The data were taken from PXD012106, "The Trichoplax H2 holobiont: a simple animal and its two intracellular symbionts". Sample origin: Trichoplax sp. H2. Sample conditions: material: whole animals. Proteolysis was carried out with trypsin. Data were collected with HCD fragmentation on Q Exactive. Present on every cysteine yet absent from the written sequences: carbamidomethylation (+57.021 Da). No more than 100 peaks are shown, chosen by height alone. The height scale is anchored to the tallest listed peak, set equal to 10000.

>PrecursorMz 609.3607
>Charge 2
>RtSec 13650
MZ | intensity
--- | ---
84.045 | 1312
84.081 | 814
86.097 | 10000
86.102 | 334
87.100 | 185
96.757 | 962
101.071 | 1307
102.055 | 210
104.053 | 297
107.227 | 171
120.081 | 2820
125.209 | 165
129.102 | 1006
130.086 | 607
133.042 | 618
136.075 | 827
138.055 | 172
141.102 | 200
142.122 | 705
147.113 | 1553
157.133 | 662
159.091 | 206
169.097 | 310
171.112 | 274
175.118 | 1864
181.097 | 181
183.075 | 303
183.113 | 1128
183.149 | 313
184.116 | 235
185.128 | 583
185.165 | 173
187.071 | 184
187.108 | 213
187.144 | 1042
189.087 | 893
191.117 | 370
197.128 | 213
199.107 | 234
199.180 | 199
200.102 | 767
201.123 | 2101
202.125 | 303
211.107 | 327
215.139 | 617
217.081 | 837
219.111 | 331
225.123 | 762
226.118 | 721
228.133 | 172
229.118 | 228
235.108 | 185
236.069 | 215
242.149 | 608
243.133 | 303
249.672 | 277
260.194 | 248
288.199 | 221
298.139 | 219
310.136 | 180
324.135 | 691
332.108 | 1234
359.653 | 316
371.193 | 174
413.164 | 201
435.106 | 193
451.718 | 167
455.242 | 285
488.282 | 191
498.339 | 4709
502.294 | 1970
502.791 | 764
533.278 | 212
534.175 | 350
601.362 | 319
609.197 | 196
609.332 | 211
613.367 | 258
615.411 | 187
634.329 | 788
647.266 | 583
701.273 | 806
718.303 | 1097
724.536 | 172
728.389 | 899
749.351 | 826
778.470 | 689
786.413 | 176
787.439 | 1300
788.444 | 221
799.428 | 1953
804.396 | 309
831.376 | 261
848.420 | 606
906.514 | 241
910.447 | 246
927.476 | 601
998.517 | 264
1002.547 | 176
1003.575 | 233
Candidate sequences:
1. LTPQYLELIK	99%
Molecular formula: C58H96N12O16 | Mass error: +0.1 ppm | Explained intensity: 35% | Cleavages seen: 6 of 9 | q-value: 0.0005 | Protein match: Band 7 domain-containing protein (TRIADDRAFT_38143, B3S634) | Residues: 275-284 | Precursor neutral mass: 1216.707 Da
Annotation: {"147.113": "y1+", "260.194": "y2+", "615.411": "y5+", "778.470": "y6+", "906.514": "y7+", "1003.575": "y8+", "502.294": "y8++", "215.139": "b2+", "129.102": "y1-H2O+", "130.086": "y1-NH3+", "197.128": "b2-H2O+", "187.144": "a2+", "84.045": "immonium E-H2O", "84.081": "immonium K-NH3", "86.097": "immonium L/I", "101.071": "immonium Q", "102.055": "immonium E", "136.075": "immonium Y", "87.100": "immonium L/I 13C", "502.791": "y8++ 13C"}
Likely interfering peptide: VCCNLALAQADDPILR [z=3] - y1+ 175.118, y4+ 498.339, b4+ 534.175, y5+ 613.367, b5+ 647.266, b6+ 718.303, y6+ 728.389, y7+ 799.428